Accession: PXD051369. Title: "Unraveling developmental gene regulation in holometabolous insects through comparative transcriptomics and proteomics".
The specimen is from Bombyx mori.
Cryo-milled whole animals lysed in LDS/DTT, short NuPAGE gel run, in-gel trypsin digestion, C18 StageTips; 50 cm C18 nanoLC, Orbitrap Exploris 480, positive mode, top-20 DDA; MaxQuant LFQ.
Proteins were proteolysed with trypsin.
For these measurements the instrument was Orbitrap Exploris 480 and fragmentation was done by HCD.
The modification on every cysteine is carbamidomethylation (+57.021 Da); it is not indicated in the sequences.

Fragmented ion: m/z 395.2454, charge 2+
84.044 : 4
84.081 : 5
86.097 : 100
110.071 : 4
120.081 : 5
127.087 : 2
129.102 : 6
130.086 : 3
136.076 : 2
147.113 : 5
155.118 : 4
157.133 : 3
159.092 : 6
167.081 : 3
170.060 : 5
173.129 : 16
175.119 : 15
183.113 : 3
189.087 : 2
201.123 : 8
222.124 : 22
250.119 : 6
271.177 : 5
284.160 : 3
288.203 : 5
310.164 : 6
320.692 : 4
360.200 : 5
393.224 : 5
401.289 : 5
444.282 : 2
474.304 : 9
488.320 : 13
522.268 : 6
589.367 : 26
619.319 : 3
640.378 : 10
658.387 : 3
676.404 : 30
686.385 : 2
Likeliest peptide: LSTSIIR (0.50); or ISTSLIR (0.50)
The sequence fits with Ile and with Leu.
Precursor neutral mass: 788.476 Da
Peaks accounted for (first sequence): y1+ +R at 175.119; y2+ +I at 288.203; y3+ +I at 401.289; y4+ +S at 488.320; y5+ +T at 589.367; y6+ +S at 676.404; b2+ +LS at 201.123; y2-NH3+ at 271.177; y6-H2O+ at 658.387; b2-H2O+ at 183.113; b3-H2O+ at 284.160; a2+ at 173.129; internal ST at 189.087; imm. L/I at 86.097